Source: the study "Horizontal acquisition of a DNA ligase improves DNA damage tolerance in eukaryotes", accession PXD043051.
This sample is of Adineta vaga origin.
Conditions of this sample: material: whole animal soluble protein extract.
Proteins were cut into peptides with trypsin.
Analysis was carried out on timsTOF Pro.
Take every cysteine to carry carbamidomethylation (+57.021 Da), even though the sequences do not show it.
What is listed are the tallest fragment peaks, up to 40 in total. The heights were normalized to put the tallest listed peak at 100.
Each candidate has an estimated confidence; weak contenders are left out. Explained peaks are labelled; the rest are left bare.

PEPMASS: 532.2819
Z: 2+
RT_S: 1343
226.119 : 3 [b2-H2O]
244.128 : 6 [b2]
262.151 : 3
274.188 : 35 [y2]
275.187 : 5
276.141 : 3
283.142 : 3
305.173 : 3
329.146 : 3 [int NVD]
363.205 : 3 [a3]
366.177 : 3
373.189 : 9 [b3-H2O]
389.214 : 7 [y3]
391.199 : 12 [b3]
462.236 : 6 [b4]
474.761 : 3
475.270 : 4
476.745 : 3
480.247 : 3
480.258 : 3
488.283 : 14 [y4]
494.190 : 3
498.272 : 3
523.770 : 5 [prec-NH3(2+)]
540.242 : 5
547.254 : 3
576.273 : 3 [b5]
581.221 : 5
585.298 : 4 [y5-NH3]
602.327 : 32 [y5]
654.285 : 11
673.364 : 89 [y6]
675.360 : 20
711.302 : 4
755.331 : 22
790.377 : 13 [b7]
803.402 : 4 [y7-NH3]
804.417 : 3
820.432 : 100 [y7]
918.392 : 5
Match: DKFANVDVR - 99%
Chemical formula: C46H74N14O15
Precursor error: +3.2 ppm
Bond coverage: 6 of 8
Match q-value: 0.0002
Stretches of unproven order: D1-K2, V8-R9